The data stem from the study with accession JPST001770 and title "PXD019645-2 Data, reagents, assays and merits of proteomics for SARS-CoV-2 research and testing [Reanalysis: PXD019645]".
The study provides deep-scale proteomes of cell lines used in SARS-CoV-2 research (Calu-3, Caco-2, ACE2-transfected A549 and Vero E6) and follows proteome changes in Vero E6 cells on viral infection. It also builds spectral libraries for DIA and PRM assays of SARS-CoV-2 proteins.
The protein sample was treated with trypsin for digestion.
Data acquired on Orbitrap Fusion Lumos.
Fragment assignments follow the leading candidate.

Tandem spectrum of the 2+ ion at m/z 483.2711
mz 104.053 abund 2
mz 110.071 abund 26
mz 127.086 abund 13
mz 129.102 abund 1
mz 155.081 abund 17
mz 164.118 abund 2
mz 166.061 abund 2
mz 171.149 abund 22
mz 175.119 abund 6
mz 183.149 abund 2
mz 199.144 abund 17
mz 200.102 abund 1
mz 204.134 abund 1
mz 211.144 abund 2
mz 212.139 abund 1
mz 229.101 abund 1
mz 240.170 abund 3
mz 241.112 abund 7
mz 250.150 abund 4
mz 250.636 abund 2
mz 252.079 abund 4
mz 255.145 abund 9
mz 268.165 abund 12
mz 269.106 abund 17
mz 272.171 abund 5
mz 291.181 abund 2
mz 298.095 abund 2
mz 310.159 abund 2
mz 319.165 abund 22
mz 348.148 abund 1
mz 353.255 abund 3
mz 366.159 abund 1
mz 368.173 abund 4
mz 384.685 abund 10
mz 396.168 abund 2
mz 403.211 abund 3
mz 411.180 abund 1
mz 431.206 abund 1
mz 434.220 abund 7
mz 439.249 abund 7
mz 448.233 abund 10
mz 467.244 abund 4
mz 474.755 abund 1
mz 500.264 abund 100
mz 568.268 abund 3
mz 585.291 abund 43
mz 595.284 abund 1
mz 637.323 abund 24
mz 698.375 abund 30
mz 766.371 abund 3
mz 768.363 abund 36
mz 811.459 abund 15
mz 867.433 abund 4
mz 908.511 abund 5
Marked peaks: 175.119 [y(1) +R], 448.233 [y(3) +C(+57.02)L], 585.291 [y(4) +H], 698.375 [y(5) +L], 811.459 [y(6) +L], 908.511 [y(7) +P], 155.081 [b(2) +GP], 268.165 [b(3) +L], 431.206 [y(3)-NH3], 568.268 [y(4)-NH3], 127.086 [a(2)], 240.170 [a(3)], 474.755 [parent-NH3^2+], 411.180 [int. LHC(+57.02)], 110.071 [imm H]
Likeliest peptide: GPLLHC(+57.02)LR (99%)
Modified residues: carbamidomethylation on C6
Calculated mass: 964.5277 Da
Observed mass: 964.528 Da